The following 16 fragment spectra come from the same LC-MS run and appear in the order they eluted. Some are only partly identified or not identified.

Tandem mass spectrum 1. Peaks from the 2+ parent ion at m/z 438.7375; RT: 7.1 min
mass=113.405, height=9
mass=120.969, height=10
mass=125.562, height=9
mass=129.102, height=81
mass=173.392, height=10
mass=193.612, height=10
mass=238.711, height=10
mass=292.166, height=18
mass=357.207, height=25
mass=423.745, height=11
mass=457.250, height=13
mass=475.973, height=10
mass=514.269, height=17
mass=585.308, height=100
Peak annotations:
457.25	y(4)
514.27	y(5)
585.31	y(6)
357.21	y(7)(2+)
292.17	b(2)
First choice: YKAGPQGR
P(correct): 99%
Alternative assignments: none
Molecular formula: C38H61N13O11
Share of listed intensity explained: 52%
Bonds covered: 4 of 7
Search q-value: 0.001
Residues whose order the peaks leave open: P5-R8

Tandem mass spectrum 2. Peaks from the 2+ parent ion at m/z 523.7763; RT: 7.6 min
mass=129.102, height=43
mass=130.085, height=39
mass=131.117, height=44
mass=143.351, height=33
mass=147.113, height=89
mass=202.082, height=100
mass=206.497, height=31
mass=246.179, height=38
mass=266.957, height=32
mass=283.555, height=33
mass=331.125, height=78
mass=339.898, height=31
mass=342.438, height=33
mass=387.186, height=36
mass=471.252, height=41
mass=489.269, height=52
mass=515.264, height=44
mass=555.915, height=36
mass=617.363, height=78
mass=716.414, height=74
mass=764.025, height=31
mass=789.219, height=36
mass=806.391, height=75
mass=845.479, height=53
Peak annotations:
147.11	y(1)
246.18	y(2)
489.27	y(4)
617.36	y(5)
845.48	y(7)
202.08	b(2)
331.13	b(3)
129.10	y(1)-H2O
130.09	y(1)-NH3
471.25	y(4)-H2O
515.26	p-NH3(2+)
First choice: SNEVKNEVK
P(correct): 99%
Alternative assignments: none
Molecular formula: C43H75N13O17
Share of listed intensity explained: 56%
Bonds covered: 6 of 8
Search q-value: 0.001
Residues whose order the peaks leave open: S1-N2, N6-E7

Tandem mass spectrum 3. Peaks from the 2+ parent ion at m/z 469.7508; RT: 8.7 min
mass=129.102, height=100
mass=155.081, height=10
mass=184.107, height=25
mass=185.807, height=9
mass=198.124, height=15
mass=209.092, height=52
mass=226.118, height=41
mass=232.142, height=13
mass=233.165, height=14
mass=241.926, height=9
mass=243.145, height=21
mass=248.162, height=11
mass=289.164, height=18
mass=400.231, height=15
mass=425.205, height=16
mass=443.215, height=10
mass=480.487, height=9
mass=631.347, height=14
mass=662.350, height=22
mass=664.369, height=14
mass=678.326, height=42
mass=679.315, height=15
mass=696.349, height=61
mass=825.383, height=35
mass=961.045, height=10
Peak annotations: no ion series assigned
First choice: not identified

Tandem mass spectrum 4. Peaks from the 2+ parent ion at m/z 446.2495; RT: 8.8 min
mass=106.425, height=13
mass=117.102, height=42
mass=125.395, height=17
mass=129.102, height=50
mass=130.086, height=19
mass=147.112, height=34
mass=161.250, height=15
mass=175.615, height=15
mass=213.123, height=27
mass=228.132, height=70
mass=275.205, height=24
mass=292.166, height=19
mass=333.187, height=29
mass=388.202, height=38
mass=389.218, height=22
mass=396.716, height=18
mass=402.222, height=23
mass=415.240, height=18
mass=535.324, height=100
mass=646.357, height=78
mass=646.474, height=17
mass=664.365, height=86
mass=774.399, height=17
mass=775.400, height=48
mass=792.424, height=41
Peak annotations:
147.11	y(1)
275.21	y(2)
535.32	y(4)
664.37	y(5)
792.42	y(6)
396.72	y(6)(2+)
228.13	b(2)
129.10	y(1)-H2O
130.09	y(1)-NH3
646.36	y(5)-H2O
775.40	y(6)-NH3
388.20	y(6)-NH3(2+)
292.17	YK internal
389.22	PYK internal
First choice: VQEPYKK
P(correct): 90%
Alternative assignments: none
Molecular formula: C41H66N10O12
Share of listed intensity explained: 73%
Bonds covered: 5 of 6
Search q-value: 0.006
Residues whose order the peaks leave open: P4-Y5

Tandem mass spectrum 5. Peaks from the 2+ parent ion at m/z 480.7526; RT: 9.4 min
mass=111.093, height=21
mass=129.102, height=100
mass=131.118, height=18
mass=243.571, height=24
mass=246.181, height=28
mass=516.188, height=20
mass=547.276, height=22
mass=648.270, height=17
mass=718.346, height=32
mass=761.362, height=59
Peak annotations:
246.18	y(2)
547.28	y(5)
761.36	y(7)
129.10	y(1)-H2O
First choice: AKDVADDVK
P(correct): 90%
Alternative assignments: none
Molecular formula: C40H69N11O16
Share of listed intensity explained: 61%
Bonds covered: 3 of 8
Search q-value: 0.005
Residues whose order the peaks leave open: A1-K2, D3-V4, A5-D7, V8-K9

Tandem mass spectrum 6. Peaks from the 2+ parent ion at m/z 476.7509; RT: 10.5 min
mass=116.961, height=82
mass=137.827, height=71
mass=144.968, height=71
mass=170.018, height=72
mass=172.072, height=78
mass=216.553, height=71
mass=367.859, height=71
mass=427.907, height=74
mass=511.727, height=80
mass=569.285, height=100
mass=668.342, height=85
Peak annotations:
569.29	y(4)
668.34	y(5)
172.07	b(2)
First choice: GNLVHQER
P(correct): 90%
Alternative assignments: none
Molecular formula: C39H65N15O13
Share of listed intensity explained: 31%
Bonds covered: 3 of 7
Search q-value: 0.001
Residues whose order the peaks leave open: G1-N2, H5-R8

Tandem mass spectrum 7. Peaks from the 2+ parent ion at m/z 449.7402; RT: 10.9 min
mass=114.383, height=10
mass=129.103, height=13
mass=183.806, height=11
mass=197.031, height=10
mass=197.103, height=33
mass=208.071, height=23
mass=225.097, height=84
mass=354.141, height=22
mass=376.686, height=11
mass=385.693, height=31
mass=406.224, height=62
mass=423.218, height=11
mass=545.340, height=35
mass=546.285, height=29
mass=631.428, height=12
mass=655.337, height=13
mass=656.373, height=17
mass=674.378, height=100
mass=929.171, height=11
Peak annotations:
545.34	y(4)
674.38	y(5)
406.22	y(6)(2+)
225.10	b(2)
354.14	b(3)
376.69	b(6)(2+)
129.10	y(1)-H2O
656.37	y(5)-H2O
197.10	a(2)
First choice: SHEIERK
P(correct): 98%
Alternative assignments: none
Molecular formula: C37H63N13O13
Share of listed intensity explained: 70%
Bonds covered: 4 of 6
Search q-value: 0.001
Residues whose order the peaks leave open: I4-R6

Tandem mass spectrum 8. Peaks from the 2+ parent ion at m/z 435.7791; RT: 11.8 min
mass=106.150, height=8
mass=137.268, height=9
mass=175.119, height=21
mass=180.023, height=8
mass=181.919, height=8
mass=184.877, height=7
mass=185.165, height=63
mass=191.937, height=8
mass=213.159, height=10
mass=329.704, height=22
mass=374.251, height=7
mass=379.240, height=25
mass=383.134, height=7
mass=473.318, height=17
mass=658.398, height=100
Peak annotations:
175.12	y(1)
374.25	y(3)
473.32	y(4)
658.40	y(6)
329.70	y(6)(2+)
379.24	y(7)(2+)
213.16	b(2)
185.17	a(2)
First choice: LVGQVAKR
P(correct): 98%
Alternative assignments: none
Molecular formula: C38H71N13O10
Share of listed intensity explained: 83%
Bonds covered: 5 of 7
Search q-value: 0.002
Residues whose order the peaks leave open: G3-Q4, A6-K7

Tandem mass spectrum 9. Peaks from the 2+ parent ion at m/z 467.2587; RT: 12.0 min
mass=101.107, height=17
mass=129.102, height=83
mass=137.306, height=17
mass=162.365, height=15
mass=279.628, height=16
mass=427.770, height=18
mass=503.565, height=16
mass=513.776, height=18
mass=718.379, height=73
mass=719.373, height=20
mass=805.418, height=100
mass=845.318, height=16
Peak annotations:
718.38	y(7)
805.42	y(8)
101.11	a(1)
First choice: KSIGSASQR
P(correct): 90%
Alternative assignments: none
Molecular formula: C37H68N14O14
Share of listed intensity explained: 47%
Bonds covered: 2 of 8
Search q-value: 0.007
Residues whose order the peaks leave open: I3-R9

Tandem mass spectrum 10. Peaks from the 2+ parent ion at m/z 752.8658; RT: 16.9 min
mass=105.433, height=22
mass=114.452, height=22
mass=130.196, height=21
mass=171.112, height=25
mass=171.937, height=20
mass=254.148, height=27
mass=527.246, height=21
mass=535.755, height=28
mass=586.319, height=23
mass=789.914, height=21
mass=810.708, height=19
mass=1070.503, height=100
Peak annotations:
586.32	y(5)
1070.50	y(10)
535.76	y(10)(2+)
171.11	b(2)
527.25	y(10)-NH3(2+)
254.15	b(3)-H2O
First choice: GITYPNDGTPENVK
P(correct): 60%
Alternative assignments: none

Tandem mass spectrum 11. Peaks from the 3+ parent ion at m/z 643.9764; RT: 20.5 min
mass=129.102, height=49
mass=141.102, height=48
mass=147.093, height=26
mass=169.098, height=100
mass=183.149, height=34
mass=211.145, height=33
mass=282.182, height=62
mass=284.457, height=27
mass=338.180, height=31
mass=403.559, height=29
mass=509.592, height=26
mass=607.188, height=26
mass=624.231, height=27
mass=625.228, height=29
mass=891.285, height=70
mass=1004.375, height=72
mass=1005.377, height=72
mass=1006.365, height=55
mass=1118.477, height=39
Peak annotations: no ion series assigned
First choice: no reliable match

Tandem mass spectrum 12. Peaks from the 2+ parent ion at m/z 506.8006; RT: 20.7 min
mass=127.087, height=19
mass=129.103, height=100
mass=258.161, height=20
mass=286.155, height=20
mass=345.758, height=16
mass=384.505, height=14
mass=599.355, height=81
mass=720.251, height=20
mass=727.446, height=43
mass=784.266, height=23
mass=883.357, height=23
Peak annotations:
599.36	y(5)
727.45	y(6)
286.16	b(2)
129.10	y(1)-H2O
258.16	a(2)
First choice: VWKPNLQK
P(correct): 90%
Alternative assignments: none
Molecular formula: C48H77N13O11
Share of listed intensity explained: 70%
Bonds covered: 2 of 7
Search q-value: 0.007
Residues whose order the peaks leave open: V1-W2, P4-K8

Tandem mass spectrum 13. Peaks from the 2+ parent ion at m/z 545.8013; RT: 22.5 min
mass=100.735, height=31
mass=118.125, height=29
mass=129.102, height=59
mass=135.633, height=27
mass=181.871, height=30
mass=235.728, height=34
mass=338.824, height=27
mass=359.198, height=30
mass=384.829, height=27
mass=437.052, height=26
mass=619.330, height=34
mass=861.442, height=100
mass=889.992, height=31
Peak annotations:
619.33	y(5)
861.44	y(7)
359.20	b(3)
First choice: TKELVEICR
P(correct): 90%
Alternative assignments: none
Molecular formula: C46H83N13O15S
Share of listed intensity explained: 34%
Bonds covered: 3 of 8
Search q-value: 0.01
Residues whose order the peaks leave open: T1-K2, V5-R9

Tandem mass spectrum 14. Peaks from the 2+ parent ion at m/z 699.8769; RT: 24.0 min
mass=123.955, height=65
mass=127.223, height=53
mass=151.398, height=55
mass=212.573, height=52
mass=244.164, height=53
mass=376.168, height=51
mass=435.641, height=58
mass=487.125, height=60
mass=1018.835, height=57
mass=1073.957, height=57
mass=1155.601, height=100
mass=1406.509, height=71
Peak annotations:
244.16	y(2)
1155.60	b(10)
First choice: IRLDANQGWTPK
P(correct): 60%
Alternative assignments: none

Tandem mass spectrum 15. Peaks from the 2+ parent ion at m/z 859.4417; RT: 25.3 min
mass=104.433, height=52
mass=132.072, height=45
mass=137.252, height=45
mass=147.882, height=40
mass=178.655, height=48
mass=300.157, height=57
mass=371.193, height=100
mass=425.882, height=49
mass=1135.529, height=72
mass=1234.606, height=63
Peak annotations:
1135.53	y(9)
1234.61	y(10)
300.16	b(3)
371.19	b(4)
First choice: ALDALVEDYNQKNPK
P(correct): 90%
Alternative assignments: none
Molecular formula: C75H120N20O26
Share of listed intensity explained: 51%
Bonds covered: 4 of 14
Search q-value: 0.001
Residues whose order the peaks leave open: A1-D3, E7-K15

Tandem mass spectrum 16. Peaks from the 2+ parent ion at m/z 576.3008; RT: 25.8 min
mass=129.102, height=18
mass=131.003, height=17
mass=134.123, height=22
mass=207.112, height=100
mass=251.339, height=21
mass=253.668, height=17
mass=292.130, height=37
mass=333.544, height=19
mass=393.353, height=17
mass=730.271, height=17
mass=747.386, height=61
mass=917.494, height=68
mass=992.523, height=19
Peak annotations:
747.39	y(7)
917.49	y(9)
292.13	b(3)
129.10	y(1)-H2O
207.11	a(2)
First choice: SFGLGSDEVIK
P(correct): 90%
Alternative assignments: none
Molecular formula: C51H82N12O18
Share of listed intensity explained: 66%
Bonds covered: 3 of 10
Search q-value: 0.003
Residues whose order the peaks leave open: S1-F2, G5-K11

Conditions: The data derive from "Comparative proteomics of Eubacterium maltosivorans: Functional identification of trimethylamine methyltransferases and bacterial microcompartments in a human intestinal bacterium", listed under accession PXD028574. Organism(s): Eubacterium maltosivorans. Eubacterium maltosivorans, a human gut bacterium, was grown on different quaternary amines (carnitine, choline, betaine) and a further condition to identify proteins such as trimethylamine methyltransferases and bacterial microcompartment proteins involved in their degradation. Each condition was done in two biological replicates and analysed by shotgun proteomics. Experimental condition: material: cells; medium: basal medium with 2.5 g/L peptone and 2.5 g/L yeast extract; treatment: choline; dose: 20 mM; time: late exponential phase. Enzyme used for proteolysis: trypsin. The peptide ions were fragmented by HCD; the mass spectrometer was Orbitrap Exploris 480.